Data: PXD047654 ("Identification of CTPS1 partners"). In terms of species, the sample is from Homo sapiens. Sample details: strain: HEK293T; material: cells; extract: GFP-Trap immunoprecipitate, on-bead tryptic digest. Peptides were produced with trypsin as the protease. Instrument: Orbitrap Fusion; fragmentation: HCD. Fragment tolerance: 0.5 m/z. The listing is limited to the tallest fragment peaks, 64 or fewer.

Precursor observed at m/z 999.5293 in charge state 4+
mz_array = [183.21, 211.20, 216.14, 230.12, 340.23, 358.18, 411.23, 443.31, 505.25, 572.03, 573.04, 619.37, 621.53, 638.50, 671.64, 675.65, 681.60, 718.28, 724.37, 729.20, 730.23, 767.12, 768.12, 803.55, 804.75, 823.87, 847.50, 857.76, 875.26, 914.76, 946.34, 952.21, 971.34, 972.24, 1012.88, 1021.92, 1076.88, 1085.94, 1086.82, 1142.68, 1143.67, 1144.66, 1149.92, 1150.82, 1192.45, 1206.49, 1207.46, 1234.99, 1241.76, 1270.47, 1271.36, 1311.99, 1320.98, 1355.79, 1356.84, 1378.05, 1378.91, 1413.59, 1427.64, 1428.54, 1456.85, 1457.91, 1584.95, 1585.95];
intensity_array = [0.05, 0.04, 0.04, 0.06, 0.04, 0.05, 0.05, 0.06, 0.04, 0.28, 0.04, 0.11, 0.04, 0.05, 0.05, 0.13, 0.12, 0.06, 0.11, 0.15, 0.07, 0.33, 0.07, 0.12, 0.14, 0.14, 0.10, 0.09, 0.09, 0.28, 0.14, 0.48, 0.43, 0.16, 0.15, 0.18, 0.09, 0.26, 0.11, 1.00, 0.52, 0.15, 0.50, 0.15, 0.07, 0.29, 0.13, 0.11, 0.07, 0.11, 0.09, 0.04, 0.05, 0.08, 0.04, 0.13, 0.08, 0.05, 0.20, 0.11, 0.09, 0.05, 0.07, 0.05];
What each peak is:
505.25 y(4)+
619.37 y(5)+ +N
803.55 y(7)+ +AI
1142.68 y(10)+ +PLE
572.03 y(10)++
621.53 y(11)++ +V
1355.79 y(12)+ +N
1584.95 y(15)+ +GAT
671.64 b(11)++
857.76 b(15)++
914.76 b(17)++ +GG
971.34 b(18)++ +I
681.60 b(19)+++ +T
1085.94 b(20)++ +Q
724.37 b(20)+++
1149.92 b(21)++ +Q
767.12 b(21)+++
1206.49 b(22)++ +I
804.75 b(22)+++
1234.99 b(23)++ +G
823.87 b(23)+++
847.50 b(24)+++ +A
1320.98 b(25)++ +T
1378.05 b(26)++ +N
1427.64 b(27)++ +V
952.21 b(27)+++
230.12 y(2)-H2O+
358.18 y(3)-H2O+
729.20 b(12)++ or y(13)++
1012.88 b(19)-H2O++ or b(19)-NH3++
1021.92 b(19)++ or b(29)+++
1270.47 y(25)++ or b(24)++
1456.85 y(13)+ or b(12)+
1143.67 y(10)+ M+1
1356.84 y(12)+ M+1
1585.95 y(15)+ M+1
Suggested sequence: ILDKLRHTHVQDGEAGGITQQIGATNVPLEAINEQTK (prob. 0.99)
Modified residues: none
Theoretical neutral mass: 3994.0872 Da
Cleavages seen: 16 of 36
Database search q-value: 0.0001
From protein: Eukaryotic translation initiation factor 5B (EIF5B, O60841)
Protein positions: 647-683
Organism: Homo sapiens
Observed mass: 3994.088 Da
Residues the ladder does not order: I1-Q11, D12-A15, P28-E30, A31-I32, E34-K37